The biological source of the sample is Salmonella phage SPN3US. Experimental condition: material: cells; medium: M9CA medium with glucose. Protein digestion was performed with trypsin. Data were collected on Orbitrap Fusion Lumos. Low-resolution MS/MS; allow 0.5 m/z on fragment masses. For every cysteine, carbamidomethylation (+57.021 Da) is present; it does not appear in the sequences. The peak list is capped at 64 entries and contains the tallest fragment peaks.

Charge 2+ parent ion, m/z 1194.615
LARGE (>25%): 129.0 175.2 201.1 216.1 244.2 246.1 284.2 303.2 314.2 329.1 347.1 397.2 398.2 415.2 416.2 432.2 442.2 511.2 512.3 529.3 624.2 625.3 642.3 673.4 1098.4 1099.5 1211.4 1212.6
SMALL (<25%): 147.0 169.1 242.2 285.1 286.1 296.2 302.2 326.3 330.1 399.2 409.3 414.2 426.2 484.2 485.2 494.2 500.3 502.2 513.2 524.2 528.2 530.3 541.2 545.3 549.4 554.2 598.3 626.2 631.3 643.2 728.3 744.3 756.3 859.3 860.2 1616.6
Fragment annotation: {"y1+ +R": 175.2, "y2+ +Q": 303.2, "y3+ +E": 432.2, "y4+ +I": 545.3, "y5+ +Q": 673.4, "y6+ +W": 859.3, "y9+ +PAA": 1098.4, "b2+ +MN": 246.1, "b3+ +T": 347.1, "y2-NH3+": 286.1, "y3-H2O+": 414.2, "y3-NH3+": 415.2, "y4-NH3+": 528.2, "b3-H2O+": 329.1, "b4-H2O+": 442.2, "b5-H2O+": 529.3, "b6-H2O+": 642.3, "b7-NH3+": 756.3}
Candidate sequences:
1) MNTISILSTTDLPAAWQIEQR | 0.99
Modifications: none; Monoisotopic mass: 2387.2155 Da